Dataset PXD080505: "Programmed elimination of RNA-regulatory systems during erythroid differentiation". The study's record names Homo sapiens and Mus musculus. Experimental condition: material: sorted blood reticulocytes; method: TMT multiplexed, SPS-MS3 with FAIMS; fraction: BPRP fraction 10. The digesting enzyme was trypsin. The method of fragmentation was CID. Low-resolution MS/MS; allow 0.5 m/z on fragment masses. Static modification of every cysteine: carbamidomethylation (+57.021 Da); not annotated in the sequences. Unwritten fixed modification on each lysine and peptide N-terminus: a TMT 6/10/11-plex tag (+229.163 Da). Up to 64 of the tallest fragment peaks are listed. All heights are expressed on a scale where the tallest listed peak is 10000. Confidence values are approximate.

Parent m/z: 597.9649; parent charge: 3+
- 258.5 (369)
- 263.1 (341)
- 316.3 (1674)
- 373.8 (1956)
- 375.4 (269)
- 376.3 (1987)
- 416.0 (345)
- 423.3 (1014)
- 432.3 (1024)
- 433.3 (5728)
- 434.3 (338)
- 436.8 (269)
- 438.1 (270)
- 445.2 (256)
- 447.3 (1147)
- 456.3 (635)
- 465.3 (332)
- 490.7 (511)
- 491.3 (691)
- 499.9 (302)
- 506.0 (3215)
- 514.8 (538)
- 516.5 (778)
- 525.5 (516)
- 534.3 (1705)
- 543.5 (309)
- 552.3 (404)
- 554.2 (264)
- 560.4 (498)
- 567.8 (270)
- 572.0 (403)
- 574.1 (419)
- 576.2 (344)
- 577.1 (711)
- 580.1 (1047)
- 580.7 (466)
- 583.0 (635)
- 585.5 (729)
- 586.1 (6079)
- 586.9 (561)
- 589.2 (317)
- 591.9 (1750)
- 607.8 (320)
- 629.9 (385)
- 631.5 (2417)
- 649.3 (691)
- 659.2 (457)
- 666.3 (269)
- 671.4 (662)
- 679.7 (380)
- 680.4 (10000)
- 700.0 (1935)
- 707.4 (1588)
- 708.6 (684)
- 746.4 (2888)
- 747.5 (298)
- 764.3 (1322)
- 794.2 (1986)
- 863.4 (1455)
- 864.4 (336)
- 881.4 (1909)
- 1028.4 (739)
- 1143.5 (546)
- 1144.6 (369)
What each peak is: 376.3 is y1, 432.3 is b6-H2O^2+, 433.3 is y2, 434.3 is y2 isotope, 445.2 is b2, 447.3 is y6-H2O^2+, 456.3 is y6^2+, 499.9 is y7^2+, 506.0 is b7-H2O^2+, 514.8 is b7^2+, 534.3 is y3, 560.4 is b3, 591.9 is precursor-H2O^3+, 629.9 is b9^2+, 649.3 is y4, 680.4 is b10^2+, 700.0 is b11-H2O^2+, 707.4 is b4, 746.4 is y5-H2O, 747.5 is y5-H2O isotope, 764.3 is y5, 794.2 is b5, 863.4 is b6-H2O, 881.4 is b6, 1028.4 is b7, 1143.5 is b8, 1144.6 is b8 isotope
Sequence: SQDFSSFDDTGK - secure, 99%
Modified residues: only the fixed ones; Formula: C72[13C]8H120N16[15N]2O28; Monoisotopic mass: 1790.8729 Da; Precursor error: +0.0 ppm; Matched intensity: 62%; Order taken from the database: S1-Q2